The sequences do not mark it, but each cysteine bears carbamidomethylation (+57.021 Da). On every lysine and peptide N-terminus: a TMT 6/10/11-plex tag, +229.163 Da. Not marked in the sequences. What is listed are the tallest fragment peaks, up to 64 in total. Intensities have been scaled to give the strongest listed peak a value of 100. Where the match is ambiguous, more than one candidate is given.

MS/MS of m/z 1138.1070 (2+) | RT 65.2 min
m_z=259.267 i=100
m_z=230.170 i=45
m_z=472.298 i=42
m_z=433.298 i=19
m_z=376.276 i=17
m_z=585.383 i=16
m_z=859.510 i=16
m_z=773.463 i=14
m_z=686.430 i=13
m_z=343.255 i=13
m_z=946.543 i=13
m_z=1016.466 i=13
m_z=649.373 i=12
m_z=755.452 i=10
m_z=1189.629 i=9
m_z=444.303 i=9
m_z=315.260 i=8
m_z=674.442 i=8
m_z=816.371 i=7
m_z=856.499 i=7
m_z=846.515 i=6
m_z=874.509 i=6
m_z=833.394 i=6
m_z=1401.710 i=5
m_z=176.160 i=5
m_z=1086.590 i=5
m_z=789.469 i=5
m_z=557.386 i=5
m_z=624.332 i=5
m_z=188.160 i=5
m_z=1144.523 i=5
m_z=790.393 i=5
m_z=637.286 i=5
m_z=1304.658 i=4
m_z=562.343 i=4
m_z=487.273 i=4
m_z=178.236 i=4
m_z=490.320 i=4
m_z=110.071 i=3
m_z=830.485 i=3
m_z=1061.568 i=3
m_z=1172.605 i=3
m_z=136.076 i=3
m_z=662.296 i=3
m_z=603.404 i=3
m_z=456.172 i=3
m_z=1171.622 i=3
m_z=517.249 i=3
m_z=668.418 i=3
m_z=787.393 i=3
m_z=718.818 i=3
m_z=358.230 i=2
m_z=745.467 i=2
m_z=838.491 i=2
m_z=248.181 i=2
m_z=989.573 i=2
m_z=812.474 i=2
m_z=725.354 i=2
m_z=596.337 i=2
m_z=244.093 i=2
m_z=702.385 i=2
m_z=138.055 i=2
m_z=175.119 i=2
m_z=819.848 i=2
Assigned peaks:
ion	m/z
y(1)	376.28
y(2)	433.30
y(3)	562.34
y(4)	649.37
y(6)	859.51
y(7)	946.54
y(8)	1061.57
y(9)	1189.63
y(10)	1304.66
y(11)	1401.71
b(1)	343.26
b(2)	472.30
b(3)	585.38
b(4)	686.43
b(5)	773.46
b(6)	874.51
b(8)	1086.59
y(9)-H2O	1171.62
y(9)-NH3	1172.61
b(4)-H2O	668.42
b(5)-H2O	755.45
b(6)-H2O	856.50
a(1)	315.26
a(2)	444.30
a(3)	557.39
a(5)	745.47
a(6)	846.52
int(N(+0.98)Q)	244.09
int(PN(+0.98)QD)	456.17
intact tag	230.17
Proposed peptide: LEITSTPN(+0.98)QDSPLSEGK (99%)
Modifications: deamidation on N8; Molecular formula: C92[13C]8H165N21[15N]2O36; Theoretical neutral mass: 2274.1997 Da; Precursor mass error: -0.1 ppm; Matched intensity: 58%; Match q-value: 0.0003; Organism: Bacillus subtilis; Precursor neutral mass: 2274.199 Da; Residues the ladder does not order: P12-L13

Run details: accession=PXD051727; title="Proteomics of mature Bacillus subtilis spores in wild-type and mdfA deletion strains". Derived from Bacillus subtilis PY79. The sample: strain: PY79; material: mature spores; extract: high pH reversed-phase peptide fraction; fraction: 1. Digested with trypsin. Analysis was carried out on Orbitrap Fusion.